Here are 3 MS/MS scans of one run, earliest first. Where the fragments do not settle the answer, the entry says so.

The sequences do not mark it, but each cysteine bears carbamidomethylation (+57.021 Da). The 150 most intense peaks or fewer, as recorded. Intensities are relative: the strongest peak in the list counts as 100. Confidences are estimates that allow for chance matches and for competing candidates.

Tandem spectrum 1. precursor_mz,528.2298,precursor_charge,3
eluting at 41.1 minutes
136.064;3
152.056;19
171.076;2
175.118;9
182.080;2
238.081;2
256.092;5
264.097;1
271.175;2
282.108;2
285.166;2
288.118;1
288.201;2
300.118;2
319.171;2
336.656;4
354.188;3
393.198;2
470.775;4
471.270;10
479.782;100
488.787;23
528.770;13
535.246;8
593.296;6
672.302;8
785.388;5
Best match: S[Phospho]TEAESILHSEGSR
Match probability: 70%
Other possibilities: ST[Phospho]EAESILHSEGSR (30%)
Protein's organism: Mus musculus
Fragment annotation for the leading candidate:
171.076: b2-H3PO4
175.118: y1
288.118: AES internal
300.118: b3-H3PO4
319.171: y3
336.656: y6^2
393.198: y7^2
535.246: y5
593.296: y11^2
672.302: y6
785.388: y7

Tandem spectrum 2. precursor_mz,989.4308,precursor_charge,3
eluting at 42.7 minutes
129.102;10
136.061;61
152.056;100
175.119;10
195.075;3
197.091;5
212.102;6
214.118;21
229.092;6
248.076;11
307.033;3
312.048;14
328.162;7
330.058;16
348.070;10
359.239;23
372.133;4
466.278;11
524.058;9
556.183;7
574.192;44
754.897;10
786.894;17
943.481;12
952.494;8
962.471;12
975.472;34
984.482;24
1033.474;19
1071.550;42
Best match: VNNPGGCSDPQTS[Phospho]PEM[Oxidation]KPHSYLDAIR
Match probability: 80%
Other possibilities: VNNPGGCSDPQT[Phospho]SPEM[Oxidation]KPHSYLDAIR (10%)
Protein's organism: Mus musculus
Fragment annotation for the leading candidate:
175.119: y1
197.091: b2-NH3
212.102: PGG internal
214.118: b2
328.162: b3
359.239: y3
372.133: PGGC internal
574.192: PGGCSD internal
754.897: y13-CH4SO^2
786.894: y13^2
984.482: y17-H3PO4^2
1033.474: y17^2
1071.550: y9

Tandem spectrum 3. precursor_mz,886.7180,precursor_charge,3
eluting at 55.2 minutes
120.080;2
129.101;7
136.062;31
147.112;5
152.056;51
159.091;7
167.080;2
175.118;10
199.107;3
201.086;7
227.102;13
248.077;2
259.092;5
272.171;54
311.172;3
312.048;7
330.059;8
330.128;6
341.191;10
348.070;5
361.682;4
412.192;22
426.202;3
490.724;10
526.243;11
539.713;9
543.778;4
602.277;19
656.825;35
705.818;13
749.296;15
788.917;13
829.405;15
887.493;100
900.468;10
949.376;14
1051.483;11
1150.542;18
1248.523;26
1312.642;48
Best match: DRAS[Phospho]PAAAEEAVPEWASCLKS[Phospho]PR
Match probability: 98%
Modified residues: phosphorylation on S4 and phosphorylation on S21; Protein's organism: Mus musculus
Fragment annotation:
159.091: imm W
175.118: y1
199.107: PE-CO internal
201.086: AE internal
227.102: PE internal
259.092: EE internal
272.171: y2
311.172: PAAA internal
330.128: AEE internal
341.191: y3-H3PO4
361.682: b8-H3PO4^2
412.192: b4-H3PO4
426.202: b9-H3PO4^2
490.724: b10-H3PO4^2
526.243: b11-H3PO4^2
539.713: b10^2
543.778: y9-H3PO4^2
656.825: y11-H3PO4^2
705.818: y11^2
749.296: b7
900.468: y8-H3PO4
949.376: b9
1051.483: b11-H3PO4
1150.542: b12-H3PO4
1248.523: b12
1312.642: y11-H3PO4

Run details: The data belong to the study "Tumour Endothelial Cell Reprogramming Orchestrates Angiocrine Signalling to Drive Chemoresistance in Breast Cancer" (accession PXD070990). The sample was taken from Mus musculus. The sample: strain: MMTV-PyMT tumour-derived cancer cells; material: cultured tumour epithelial cells; time: 2 days; extract: phosphopeptides (TiO2 enrichment). Cleaved with trypsin. The spectra were recorded on Q Exactive.